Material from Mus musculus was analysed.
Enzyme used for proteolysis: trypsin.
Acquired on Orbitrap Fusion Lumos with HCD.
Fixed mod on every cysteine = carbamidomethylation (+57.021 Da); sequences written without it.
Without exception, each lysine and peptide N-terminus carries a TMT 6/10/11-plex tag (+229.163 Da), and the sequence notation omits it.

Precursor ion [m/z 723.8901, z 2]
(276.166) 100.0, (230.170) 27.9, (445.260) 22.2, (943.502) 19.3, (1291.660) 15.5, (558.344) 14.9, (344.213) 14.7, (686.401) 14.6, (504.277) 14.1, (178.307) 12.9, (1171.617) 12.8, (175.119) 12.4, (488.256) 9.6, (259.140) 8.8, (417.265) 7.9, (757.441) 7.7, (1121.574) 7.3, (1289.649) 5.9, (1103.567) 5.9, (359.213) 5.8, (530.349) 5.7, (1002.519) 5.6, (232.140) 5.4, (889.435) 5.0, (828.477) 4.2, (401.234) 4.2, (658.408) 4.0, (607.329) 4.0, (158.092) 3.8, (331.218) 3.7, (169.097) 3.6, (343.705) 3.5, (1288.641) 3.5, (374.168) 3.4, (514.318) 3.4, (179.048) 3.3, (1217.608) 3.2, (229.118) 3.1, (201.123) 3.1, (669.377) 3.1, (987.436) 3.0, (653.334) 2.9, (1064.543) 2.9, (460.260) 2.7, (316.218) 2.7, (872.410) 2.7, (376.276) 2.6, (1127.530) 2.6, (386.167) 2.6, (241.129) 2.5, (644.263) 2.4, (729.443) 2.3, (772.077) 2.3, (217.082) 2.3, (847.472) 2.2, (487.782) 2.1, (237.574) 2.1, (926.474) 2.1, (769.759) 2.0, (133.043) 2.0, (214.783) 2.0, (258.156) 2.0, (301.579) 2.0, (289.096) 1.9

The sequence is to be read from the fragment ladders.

The neutral mass calculated from the precursor m/z 723.8901 and charge 2+ is 1445.766 Da.

y series from the C-terminal end, starting value H2O + H+ (19.018):
y1 175.119: +156.101 = R
y2 276.166: +101.047 = T
y4 504.277: +228.111 = a gap that fits D + L/I, or E + V, or M + P (order open)
y? 889.435: +385.158 = residues left unassigned
y? 1002.519: +113.084 = L/I
y? 1103.567: +101.048 = T
From the final y ion to the full peptide (MH+): 343.21 = N with the terminal +229.16

b-ion ladder, read starting at the N-terminus, from a single proton (1.007):
b1 344.213: +343.206 = N with the terminal +229.16
b2 445.260: +101.047 = T
b3 558.344: +113.084 = L/I
b4 686.401: +128.057 = Q
b5 757.441: +71.040 = A
b6 828.477: +71.036 = A
b7 943.502: +115.025 = D
b9 1171.617: +228.115 = a gap that fits D + L/I, or E + V (order open)
Between the last b ion and the whole peptide (MH+ - H2O): 257.15 = a gap that fits R + T (order open)

The steps fix NTLQAAD<228.115>TR, where a mass stands for residues that they leave open. Each L may be isoleucine.

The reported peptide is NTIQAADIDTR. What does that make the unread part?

228.115 Da is ID, whose residues add up to 228.111.
Its calculated mass is 1445.768 Da, and the precursor gives 1445.766.

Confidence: secure
Explained peaks: 175.119 -> y_1; 276.166 -> y_2; 504.277 -> y_4; 889.435 -> y_8; 1002.519 -> y_9; 1103.567 -> y_10; 344.213 -> b_1; 445.260 -> b_2; 558.344 -> b_3; 686.401 -> b_4; 757.441 -> b_5; 828.477 -> b_6; 943.502 -> b_7; 1171.617 -> b_9; 158.092 -> y_1-NH3; 258.156 -> y_2-H2O; 259.140 -> y_2-NH3; 374.168 -> y_3-NH3; 872.410 -> y_8-NH3; 669.377 -> b_4-NH3; 926.474 -> b_7-NH3; 316.218 -> a_1; 417.265 -> a_2; 530.349 -> a_3; 658.408 -> a_4; 729.443 -> a_5; 201.123 -> internal DI-CO; 217.082 -> internal DT; 229.118 -> internal DI; 386.167 -> internal QAAD; 230.170 -> cleaved tag